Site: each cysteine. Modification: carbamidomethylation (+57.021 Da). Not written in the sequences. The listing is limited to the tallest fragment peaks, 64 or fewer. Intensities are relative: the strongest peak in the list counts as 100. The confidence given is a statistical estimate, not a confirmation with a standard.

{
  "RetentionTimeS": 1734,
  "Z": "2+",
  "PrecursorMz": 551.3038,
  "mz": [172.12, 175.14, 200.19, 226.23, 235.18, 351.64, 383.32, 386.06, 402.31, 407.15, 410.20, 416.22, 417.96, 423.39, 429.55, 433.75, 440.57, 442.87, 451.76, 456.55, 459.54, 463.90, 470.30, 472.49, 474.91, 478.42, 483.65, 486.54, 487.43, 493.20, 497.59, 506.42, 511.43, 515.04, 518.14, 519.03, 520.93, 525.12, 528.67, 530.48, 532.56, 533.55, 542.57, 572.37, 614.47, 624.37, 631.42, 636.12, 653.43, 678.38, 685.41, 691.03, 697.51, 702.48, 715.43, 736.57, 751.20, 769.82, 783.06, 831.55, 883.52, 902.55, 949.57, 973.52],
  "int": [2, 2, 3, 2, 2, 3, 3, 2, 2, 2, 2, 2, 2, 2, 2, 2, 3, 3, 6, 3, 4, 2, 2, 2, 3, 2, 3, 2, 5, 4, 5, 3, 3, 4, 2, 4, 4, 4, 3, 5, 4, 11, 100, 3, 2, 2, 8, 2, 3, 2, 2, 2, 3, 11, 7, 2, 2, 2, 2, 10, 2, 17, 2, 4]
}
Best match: QAAEATKNLR
Assignment confidence: secure
Alternatives: none in contention
Modifications: none
Precursor mass error: -0.7 ppm
Organism: Pogona vitticeps
Neutral mass: 1100.593 Da
Fragment ions:
| m/z | ion |
|---|---|
| 175.14 | y1 |
| 402.31 | y3 |
| 530.48 | y4 |
| 631.42 | y5 |
| 702.48 | y6 |
| 831.55 | y7 |
| 902.55 | y8 |
| 973.52 | y9 |
| 200.19 | b2 |
| 572.37 | b6 |
| 685.41 | y6-NH3 |
| 172.12 | a2 |
| 542.57 | prec-H2O^2 |

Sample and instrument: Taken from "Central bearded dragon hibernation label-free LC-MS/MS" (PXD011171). The biological material was derived from Pogona vitticeps. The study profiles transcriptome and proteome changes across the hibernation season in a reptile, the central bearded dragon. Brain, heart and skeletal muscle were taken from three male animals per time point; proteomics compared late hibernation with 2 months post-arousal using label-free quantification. The enzyme used for digestion was trypsin. The mass spectrometer used for acquisition was Orbitrap Fusion Lumos. Fragments were measured at unit resolution, so match them within 0.5 m/z.